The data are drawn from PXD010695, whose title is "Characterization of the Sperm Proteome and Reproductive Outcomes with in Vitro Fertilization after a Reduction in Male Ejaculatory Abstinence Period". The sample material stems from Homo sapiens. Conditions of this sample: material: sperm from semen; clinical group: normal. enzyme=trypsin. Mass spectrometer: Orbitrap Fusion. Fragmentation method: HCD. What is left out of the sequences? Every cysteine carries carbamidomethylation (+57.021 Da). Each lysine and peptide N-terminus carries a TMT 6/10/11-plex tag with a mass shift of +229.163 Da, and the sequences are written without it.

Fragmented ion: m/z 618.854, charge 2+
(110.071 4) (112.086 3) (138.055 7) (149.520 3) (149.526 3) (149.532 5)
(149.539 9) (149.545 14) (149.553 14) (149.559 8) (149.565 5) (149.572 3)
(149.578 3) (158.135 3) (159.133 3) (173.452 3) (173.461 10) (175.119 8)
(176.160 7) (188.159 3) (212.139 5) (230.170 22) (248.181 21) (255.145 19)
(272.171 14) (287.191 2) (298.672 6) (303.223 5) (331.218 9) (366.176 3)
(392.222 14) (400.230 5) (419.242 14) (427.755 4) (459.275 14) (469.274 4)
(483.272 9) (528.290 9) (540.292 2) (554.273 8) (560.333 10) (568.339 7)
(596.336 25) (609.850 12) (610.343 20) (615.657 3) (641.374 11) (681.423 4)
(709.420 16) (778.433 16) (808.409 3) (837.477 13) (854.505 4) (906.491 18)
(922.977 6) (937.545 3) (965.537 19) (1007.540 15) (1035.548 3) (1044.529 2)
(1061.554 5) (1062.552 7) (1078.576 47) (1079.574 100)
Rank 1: TQHIQQPR
Certainty: 99%
Chemical formula: C50[13C]4H90N17[15N]O15; Source protein: Death-associated protein 1 (DAP, P51397); Stretches of unproven order: none
Labelled peaks:
(110.071 4)(H immonium) (112.086 3)(R-NH3 immonium) (138.055 7)(n/a) (149.520 3)(n/a) (149.526 3)(n/a) (149.532 5)(n/a)
(149.539 9)(n/a) (149.545 14)(n/a) (149.553 14)(n/a) (149.559 8)(n/a) (149.565 5)(n/a) (149.572 3)(n/a)
(149.578 3)(n/a) (158.135 3)(n/a) (159.133 3)(n/a) (173.452 3)(n/a) (173.461 10)(n/a) (175.119 8)(y1)
(176.160 7)(n/a) (188.159 3)(n/a) (212.139 5)(n/a) (230.170 22)(intact tag) (248.181 21)(n/a) (255.145 19)(y2-NH3)
(272.171 14)(y2) (287.191 2)(n/a) (298.672 6)(n/a) (303.223 5)(a1) (331.218 9)(b1) (366.176 3)(n/a)
(392.222 14)(n/a) (400.230 5)(y3) (419.242 14)(b5^2) (427.755 4)(n/a) (459.275 14)(b2) (469.274 4)(n/a)
(483.272 9)(b6^2) (528.290 9)(y4) (540.292 2)(n/a) (554.273 8)(n/a) (560.333 10)(n/a) (568.339 7)(a3)
(596.336 25)(b3) (609.850 12)(p-H2O^2) (610.343 20)(p-NH3^2) (615.657 3)(n/a) (641.374 11)(y5) (681.423 4)(a4)
(709.420 16)(b4) (778.433 16)(y6) (808.409 3)(n/a) (837.477 13)(b5) (854.505 4)(n/a) (906.491 18)(y7)
(922.977 6)(n/a) (937.545 3)(a6) (965.537 19)(b6) (1007.540 15)(n/a) (1035.548 3)(n/a) (1044.529 2)(n/a)
(1061.554 5)(n/a) (1062.552 7)(n/a) (1078.576 47)(n/a) (1079.574 100)(n/a)